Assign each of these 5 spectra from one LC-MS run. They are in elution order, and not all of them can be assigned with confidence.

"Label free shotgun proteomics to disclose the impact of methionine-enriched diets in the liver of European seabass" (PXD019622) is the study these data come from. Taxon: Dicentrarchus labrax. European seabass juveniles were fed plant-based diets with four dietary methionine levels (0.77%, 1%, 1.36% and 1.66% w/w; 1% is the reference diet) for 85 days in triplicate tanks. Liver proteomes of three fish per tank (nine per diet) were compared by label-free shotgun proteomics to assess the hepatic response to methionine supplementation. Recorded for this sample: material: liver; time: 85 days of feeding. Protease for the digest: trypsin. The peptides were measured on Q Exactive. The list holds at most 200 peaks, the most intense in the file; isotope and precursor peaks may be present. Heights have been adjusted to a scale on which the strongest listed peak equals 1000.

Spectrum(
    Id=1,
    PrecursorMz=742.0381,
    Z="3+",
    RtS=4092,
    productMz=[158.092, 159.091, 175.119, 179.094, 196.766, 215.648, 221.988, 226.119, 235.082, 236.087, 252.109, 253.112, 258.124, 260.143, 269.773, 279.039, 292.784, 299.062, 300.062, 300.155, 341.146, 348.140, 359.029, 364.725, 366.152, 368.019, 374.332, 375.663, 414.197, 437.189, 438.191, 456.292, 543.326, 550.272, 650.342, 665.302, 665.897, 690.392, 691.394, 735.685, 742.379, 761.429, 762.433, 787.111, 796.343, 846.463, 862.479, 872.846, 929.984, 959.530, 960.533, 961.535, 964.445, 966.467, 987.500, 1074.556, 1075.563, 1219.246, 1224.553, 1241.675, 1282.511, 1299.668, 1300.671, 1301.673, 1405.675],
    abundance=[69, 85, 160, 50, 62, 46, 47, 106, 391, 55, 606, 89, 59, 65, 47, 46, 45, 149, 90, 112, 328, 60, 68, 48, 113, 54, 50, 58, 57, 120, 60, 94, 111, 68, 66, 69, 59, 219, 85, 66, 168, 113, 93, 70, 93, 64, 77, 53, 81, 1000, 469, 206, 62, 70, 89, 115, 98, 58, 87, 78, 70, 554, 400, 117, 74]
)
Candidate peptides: {"NHNAIDMKPQDPTAFSPLAR with an M+1 precursor": 0.99}
PTMs: none
Bond coverage: 15 of 19
Residues whose order the peaks leave open: N1-H2, P9-Q10, P17-A19
Peak assignments: 158.092 y1-NH3+; 175.119 y1+; 226.119 int. PQ; 235.082 b2-NH3+; 236.087 b2-NH3+ isotope; 252.109 b2+; 253.112 b2+ isotope; 260.143 int. MK; 300.155 int. AID; 341.146 int. PQD; 348.140 b3-H2O+; 366.152 b3+; 414.197 int. NAID; 437.189 b4+; 438.191 b4+ isotope; 456.292 y4+; 543.326 y5+; 550.272 b5+; 650.342 y12++; 665.302 b6+; 690.392 y6+; 691.394 y6+ isotope; 761.429 y7+; 762.433 y7+ isotope; 796.343 b7+; 862.479 y8+; 959.530 y9+; 960.533 y9+ isotope; 961.535 y9+ 2nd isotope; 1074.556 y10+; 1075.563 y10+ isotope; 1299.668 y12+; 1300.671 y12+ isotope; 1301.673 y12+ 2nd isotope

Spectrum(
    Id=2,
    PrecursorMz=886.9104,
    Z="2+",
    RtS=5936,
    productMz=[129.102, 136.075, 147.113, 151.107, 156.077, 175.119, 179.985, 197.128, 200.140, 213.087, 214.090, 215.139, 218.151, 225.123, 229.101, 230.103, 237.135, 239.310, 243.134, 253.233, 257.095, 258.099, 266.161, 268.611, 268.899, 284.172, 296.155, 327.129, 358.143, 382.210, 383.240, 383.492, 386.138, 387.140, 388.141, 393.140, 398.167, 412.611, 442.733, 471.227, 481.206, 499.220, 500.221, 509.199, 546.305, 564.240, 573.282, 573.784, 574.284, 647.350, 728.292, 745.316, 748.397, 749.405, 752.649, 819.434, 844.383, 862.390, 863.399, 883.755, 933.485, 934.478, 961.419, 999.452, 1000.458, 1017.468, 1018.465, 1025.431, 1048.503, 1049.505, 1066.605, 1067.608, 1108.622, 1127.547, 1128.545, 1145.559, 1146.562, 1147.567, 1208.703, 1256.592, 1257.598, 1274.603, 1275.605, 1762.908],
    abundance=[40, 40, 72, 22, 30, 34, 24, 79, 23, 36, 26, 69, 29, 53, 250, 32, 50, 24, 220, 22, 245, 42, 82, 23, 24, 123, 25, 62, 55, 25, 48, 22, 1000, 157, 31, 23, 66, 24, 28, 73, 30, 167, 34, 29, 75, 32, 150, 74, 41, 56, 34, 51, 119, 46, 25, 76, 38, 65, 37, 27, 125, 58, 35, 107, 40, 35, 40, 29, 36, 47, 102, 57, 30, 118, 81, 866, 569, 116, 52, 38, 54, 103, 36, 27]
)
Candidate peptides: {"C[Pyro-carbamidomethyl]IELEPDNATTYVHK": 0.75}
Peak assignments: 129.102 y1-H2O+; 136.075 immonium Y; 147.113 y1+; 213.087 int. PD; 215.139 int. IE-CO; 225.123 int. IE-H2O; 229.101 a2+; 230.103 a2+ isotope; 237.135 int. VH; 243.134 int. IE; 257.095 b2+; 258.099 b2+ isotope; 266.161 y2-H2O+; 284.172 y2+; 327.129 int. PDN; 358.143 a3+; 383.240 y3+; 386.138 b3+; 387.140 b3+ isotope; 388.141 b3+ 2nd isotope; 398.167 int. PDNA; 471.227 a4+; 481.206 b4-H2O+; 499.220 b4+; 500.221 b4+ isotope; 546.305 y4+; 573.282 y10++; 573.784 y10++ isotope; 574.284 y10++ 2nd isotope; 647.350 y5+; 748.397 y6+; 749.405 y6+ isotope; 819.434 y7+; 933.485 y8+; 1025.431 b9+; 1048.503 y9+; 1049.505 y9+ isotope; 1127.547 y10-H2O+; 1128.545 y10-H2O+ isotope; 1145.559 y10+; 1146.562 y10+ isotope; 1147.567 y10+ 2nd isotope; 1256.592 y11-H2O+; 1257.598 y11-H2O+ isotope; 1274.603 y11+; 1275.605 y11+ isotope

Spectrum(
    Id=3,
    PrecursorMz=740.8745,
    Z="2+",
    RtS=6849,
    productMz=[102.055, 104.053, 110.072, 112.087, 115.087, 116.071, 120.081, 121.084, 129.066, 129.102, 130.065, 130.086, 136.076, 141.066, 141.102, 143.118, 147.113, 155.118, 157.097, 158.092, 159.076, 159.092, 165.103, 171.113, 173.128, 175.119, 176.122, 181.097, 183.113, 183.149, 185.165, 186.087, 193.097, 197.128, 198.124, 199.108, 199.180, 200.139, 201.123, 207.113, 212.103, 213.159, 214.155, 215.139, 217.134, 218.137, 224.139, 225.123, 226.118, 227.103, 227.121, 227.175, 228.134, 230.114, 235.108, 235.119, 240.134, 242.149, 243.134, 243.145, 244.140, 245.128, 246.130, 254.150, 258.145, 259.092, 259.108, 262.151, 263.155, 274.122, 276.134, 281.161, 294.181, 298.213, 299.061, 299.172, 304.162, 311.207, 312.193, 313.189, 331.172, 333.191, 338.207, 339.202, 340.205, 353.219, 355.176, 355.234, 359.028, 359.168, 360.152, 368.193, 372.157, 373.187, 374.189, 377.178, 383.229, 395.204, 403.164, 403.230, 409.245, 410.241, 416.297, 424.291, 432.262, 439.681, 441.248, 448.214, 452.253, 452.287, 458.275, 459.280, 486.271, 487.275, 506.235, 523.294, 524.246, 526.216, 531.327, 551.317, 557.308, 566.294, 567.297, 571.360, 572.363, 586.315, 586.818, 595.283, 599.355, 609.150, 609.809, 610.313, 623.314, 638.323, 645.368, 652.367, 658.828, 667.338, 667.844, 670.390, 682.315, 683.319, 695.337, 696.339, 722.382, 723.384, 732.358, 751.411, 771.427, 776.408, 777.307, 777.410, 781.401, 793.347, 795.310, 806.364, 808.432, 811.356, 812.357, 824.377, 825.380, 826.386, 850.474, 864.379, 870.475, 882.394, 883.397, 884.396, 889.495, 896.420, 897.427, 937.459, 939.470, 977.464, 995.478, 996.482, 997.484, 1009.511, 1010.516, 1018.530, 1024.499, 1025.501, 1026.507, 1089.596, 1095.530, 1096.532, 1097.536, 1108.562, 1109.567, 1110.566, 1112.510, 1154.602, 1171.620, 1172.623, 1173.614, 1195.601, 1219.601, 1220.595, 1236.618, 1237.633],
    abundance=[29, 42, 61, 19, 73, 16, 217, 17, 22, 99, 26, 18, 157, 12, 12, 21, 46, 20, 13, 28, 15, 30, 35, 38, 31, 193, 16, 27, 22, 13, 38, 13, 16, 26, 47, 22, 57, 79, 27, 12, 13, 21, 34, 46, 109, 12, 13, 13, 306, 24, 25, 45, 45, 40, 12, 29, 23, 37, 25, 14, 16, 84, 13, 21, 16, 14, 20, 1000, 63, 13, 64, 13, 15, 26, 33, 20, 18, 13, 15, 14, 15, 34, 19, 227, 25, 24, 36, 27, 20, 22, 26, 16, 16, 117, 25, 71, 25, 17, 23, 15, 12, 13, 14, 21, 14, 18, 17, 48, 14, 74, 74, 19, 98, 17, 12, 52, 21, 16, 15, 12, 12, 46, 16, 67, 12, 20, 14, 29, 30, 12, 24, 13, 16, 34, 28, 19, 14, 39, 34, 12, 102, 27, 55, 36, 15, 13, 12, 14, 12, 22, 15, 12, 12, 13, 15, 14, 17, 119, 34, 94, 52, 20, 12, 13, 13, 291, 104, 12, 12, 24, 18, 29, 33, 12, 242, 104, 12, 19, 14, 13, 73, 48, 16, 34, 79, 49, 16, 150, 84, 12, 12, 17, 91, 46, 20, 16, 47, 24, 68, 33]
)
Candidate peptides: {"FPQLLAESFAN[Deamidated]SR": 0.99}
PTMs: deamidation on N11
Bond coverage: 12 of 12
Residues whose order the peaks leave open: none
Peak assignments: 102.055 immonium E; 112.087 immonium R-NH3; 120.081 immonium F; 121.084 immonium F isotope; 158.092 y1-NH3+; 175.119 y1+; 176.122 y1+ isotope; 198.124 int. PQ-CO; 199.180 int. LL-CO; 207.113 int. SF-CO; 214.155 int. QL-CO; 217.134 a2+; 218.137 a2+ isotope; 226.118 int. PQ; 227.121 int. PQ isotope; 227.175 int. LL; 235.108 int. SF; 242.149 int. QL; 244.140 y2-H2O+; 245.128 b2+; 246.130 b2+ isotope; 262.151 y2+; 263.155 y2+ isotope; 298.213 int. LLA; 339.202 int. PQL; 340.205 int. PQL isotope; 355.176 b3-H2O+; 355.234 int. QLL; 359.168 y3-H2O+; 360.152 y3-NH3+; 373.187 b3+; 374.189 b3+ isotope; 377.178 y3+; 448.214 y4+; 452.287 int. PQLL; 458.275 a4+; 459.280 a4+ isotope; 486.271 b4+; 487.275 b4+ isotope; 571.360 a5+; 572.363 a5+ isotope; 595.283 y5+; 599.355 b5+; 609.809 y11-H2O++; 610.313 y11-H2O++ isotope; 652.367 int. PQLLAE; 658.828 y12-NH3++; 667.338 y12++; 667.844 y12++ isotope; 670.390 b6+; 682.315 y6+; 683.319 y6+ isotope; 732.358 parent-NH3++; 793.347 y7-H2O+; 811.356 y7+; 812.357 y7+ isotope; 864.379 y8-H2O+; 882.394 y8+; 883.397 y8+ isotope; 884.396 y8+ 2nd isotope; 977.464 y9-H2O+; 995.478 y9+; 996.482 y9+ isotope; 997.484 y9+ 2nd isotope; 1108.562 y10+; 1109.567 y10+ isotope; 1110.566 y10+ 2nd isotope; 1219.601 b11+; 1220.595 b11+ isotope; 1236.618 y11+

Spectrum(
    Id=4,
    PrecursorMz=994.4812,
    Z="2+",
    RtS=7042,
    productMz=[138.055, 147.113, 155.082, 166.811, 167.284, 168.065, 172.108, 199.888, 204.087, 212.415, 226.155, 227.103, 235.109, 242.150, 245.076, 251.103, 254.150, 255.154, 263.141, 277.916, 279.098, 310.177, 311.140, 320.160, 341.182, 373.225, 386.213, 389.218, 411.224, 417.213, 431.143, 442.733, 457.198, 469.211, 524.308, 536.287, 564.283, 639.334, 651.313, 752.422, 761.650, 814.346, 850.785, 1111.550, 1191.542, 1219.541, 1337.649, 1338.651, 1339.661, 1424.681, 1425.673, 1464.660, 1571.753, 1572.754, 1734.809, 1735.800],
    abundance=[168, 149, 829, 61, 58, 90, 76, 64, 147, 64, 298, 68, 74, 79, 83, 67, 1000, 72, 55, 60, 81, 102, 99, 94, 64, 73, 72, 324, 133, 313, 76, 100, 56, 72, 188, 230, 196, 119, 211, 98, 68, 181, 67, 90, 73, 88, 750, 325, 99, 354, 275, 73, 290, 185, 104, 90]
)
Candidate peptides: {"PGVYFSPEETELDLTYK": 0.99}
PTMs: none
Bond coverage: 12 of 16
Residues whose order the peaks leave open: P1-G2, P7-E8, E9-E11
Peak assignments: 147.113 y1+; 155.082 b2+; 226.155 a3+; 227.103 int. PE; 235.109 int. FS; 254.150 b3+; 255.154 b3+ isotope; 263.141 int. VY; 310.177 y2+; 311.140 int. YF; 320.160 int. GVY; 389.218 a4+; 411.224 y3+; 417.213 b4+; 524.308 y4+; 536.287 a5+; 564.283 b5+; 639.334 y5+; 651.313 b6+; 752.422 y6+; 1111.550 y9+; 1337.649 y11+; 1338.651 y11+ isotope; 1339.661 y11+ 2nd isotope; 1424.681 y12+; 1425.673 y12+ isotope; 1464.660 b13+; 1571.753 y13+; 1572.754 y13+ isotope; 1734.809 y14+; 1735.800 y14+ isotope

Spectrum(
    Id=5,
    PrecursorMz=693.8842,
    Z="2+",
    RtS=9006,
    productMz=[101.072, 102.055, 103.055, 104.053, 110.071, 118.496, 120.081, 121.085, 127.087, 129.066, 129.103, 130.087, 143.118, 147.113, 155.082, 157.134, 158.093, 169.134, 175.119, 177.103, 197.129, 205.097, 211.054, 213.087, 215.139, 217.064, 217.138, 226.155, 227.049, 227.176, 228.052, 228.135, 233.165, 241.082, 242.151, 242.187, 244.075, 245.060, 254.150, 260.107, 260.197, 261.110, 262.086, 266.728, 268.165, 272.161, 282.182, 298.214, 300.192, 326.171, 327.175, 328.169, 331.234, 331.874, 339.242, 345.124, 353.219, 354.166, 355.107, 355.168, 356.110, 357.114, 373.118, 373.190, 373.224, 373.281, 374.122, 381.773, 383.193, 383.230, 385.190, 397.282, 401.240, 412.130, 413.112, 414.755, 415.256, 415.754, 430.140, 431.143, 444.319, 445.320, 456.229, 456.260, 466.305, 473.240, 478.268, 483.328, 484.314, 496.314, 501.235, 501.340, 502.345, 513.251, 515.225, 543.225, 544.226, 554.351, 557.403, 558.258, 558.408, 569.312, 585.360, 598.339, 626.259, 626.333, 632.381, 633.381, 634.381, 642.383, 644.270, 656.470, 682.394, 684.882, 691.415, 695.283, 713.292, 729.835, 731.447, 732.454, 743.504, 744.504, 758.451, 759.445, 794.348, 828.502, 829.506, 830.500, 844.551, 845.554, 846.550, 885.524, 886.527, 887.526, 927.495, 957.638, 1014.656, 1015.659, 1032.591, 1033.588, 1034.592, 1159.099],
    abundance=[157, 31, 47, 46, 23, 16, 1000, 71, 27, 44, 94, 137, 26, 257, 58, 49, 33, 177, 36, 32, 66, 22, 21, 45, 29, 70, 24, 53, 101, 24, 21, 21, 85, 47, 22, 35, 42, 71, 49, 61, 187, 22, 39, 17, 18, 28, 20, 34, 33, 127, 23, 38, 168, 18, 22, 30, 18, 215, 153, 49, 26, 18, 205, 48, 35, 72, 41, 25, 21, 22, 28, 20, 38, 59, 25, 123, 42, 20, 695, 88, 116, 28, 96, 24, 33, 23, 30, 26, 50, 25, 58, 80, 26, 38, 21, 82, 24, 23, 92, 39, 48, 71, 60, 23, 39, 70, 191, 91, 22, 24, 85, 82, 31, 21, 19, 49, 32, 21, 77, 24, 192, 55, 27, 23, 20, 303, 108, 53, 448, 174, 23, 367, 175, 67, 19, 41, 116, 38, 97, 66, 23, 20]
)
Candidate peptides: {"C[Pyro-carbamidomethyl]TQGLTSVLLALK": 0.70}
Peak assignments: 101.072 immonium Q; 129.103 y1-H2O+; 130.087 y1-NH3+; 147.113 y1+; 217.064 a2+; 227.049 b2-H2O+; 228.052 b2-H2O+ isotope; 242.187 y2-H2O+; 245.060 b2+; 254.150 int. GLT-H2O; 260.197 y2+; 272.161 int. GLT; 282.182 int. SVL-H2O; 298.214 int. LLA; 300.192 int. SVL; 331.234 y3+; 345.124 a3+; 355.107 b3-H2O+; 356.110 b3-H2O+ isotope; 373.118 b3+; 397.282 int. VLLA; 401.240 int. LTSV; 412.130 b4-H2O+; 413.112 b4-NH3+; 430.140 b4+; 431.143 b4+ isotope; 444.319 y4+; 445.320 y4+ isotope; 515.225 a5+; 543.225 b5+; 544.226 b5+ isotope; 557.403 y5+; 558.408 y5+ isotope; 626.259 b6-H2O+; 644.270 b6+; 656.470 y6+; 684.882 parent-H2O++; 713.292 b7-H2O+; 743.504 y7+; 744.504 y7+ isotope; 844.551 y8+; 845.554 y8+ isotope; 846.550 y8+ 2nd isotope; 957.638 y9+; 1014.656 y10+; 1015.659 y10+ isotope